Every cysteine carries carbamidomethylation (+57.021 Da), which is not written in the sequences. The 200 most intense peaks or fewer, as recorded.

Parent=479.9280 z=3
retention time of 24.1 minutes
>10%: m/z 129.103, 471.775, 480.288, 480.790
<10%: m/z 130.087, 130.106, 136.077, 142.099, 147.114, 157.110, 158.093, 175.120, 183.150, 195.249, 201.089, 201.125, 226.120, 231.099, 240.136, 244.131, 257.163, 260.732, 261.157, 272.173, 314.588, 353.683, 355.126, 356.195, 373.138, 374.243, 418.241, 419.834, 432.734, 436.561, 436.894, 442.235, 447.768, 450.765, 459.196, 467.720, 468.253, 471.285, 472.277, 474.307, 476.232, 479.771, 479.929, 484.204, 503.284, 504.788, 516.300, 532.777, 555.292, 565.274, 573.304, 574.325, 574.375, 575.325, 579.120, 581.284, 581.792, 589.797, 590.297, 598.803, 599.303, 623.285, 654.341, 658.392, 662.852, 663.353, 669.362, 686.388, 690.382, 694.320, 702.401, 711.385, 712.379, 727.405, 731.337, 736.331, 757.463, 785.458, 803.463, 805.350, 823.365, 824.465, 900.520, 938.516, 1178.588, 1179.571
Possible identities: {"LKEENLHAELNK": "secure, 99%"}
Formula: C62H104N18O21
Calculated monoisotopic mass: 1436.7623 Da
Mass error: -0.1 ppm
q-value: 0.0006
From protein: WD repeat-containing protein 18 (LOC113499888, A0A7E5W6N1)
Organism: Trichoplusia ni
Observed mass: 1436.762 Da
Assigned peaks: 129.103 is y(1)-H2O, 130.087 is y(1)-NH3, 130.106 is y(1)-H2O 13C, 147.114 is y(1), 244.131 is y(2)-NH3, 261.157 is y(2), 355.126 is internal EEN-H2O, 356.195 is y(6)++, 373.138 is internal EEN, 374.243 is y(3), 432.734 is b(7)++, 442.235 is y(11)+++, 468.253 is b(8)++, 479.929 is precursor+++, 503.284 is y(4), 532.777 is b(9)++, 574.325 is y(5), 575.325 is y(5) 13C, 589.797 is y(10)-H2O++, 590.297 is y(10)-H2O++ 13C, 598.803 is y(10)++, 599.303 is y(10)++ 13C, 654.341 is y(11)-NH3++, 662.852 is y(11)++, 663.353 is y(11)++ 13C, 711.385 is y(6), 727.405 is b(6), 824.465 is y(7), 938.516 is y(8), 1178.588 is y(10)-H2O, 1179.571 is y(10)-NH3

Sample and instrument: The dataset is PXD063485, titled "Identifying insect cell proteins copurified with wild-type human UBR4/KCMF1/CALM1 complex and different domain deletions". Biological source: Trichoplusia ni. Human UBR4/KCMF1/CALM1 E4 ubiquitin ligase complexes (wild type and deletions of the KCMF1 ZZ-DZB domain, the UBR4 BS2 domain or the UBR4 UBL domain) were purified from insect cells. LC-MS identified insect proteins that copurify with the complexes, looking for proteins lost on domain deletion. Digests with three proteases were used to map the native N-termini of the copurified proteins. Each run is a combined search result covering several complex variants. Sample details: strain: High Five cells; material: purified recombinant human UBR4/KCMF1/CALM1 complex with copurified insect proteins; extract: HisTrap affinity and size-exclusion purification. Peptides were generated by digestion with trypsin. Fragmentation by HCD; spectra measured on Orbitrap Exploris 480.